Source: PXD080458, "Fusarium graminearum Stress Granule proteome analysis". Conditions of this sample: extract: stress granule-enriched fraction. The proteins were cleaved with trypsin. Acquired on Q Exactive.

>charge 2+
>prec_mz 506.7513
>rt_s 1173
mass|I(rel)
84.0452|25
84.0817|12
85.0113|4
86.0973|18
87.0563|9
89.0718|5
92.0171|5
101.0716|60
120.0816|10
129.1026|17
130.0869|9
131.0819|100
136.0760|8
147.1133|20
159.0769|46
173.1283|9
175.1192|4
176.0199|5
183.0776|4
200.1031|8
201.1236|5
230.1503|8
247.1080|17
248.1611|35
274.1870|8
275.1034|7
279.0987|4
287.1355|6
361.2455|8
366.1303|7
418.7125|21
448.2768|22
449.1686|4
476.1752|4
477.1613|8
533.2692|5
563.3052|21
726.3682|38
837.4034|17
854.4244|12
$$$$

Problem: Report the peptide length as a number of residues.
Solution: Number of residues: 9.

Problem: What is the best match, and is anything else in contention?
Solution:
1. SAQYDSITK (99%)

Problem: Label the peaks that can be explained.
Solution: 84.0452 is Q-17 immonium, 84.0817 is K-17 immonium, 86.0973 is L/I immonium, 101.0716 is Q immonium, 129.1026 is y1-18, 130.0869 is y1-17, 131.0819 is a2, 136.0760 is Y immonium, 147.1133 is y1, 159.0769 is b2, 173.1283 is int(SI-28), 200.1031 is int(AQ), 201.1236 is int(SI), 230.1503 is y2-18, 248.1611 is y2, 279.0987 is int(YD), 287.1355 is b3, 361.2455 is y3, 366.1303 is int(YDS), 418.7125 is y7-18^2, 448.2768 is y4, 563.3052 is y5, 726.3682 is y6, 837.4034 is y7-17, 854.4244 is y7

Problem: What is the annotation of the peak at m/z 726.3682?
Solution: m/z 726.3682 represents y6, namely the last 6 residues (YDSITK), charge 1+.

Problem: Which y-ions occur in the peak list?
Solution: y1, y2, y3, y4, y5, y6 and y7.

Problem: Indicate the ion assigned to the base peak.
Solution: The annotation at m/z 131.0819 is a2, which stands for the first 2 residues (SA), charge 1+, minus CO.

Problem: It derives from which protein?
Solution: Eukaryotic translation initiation factor 3 subunit L (FUG_LOCUS477576, A0A2H3H2F5, Gibberella zeae), residues 278 to 286.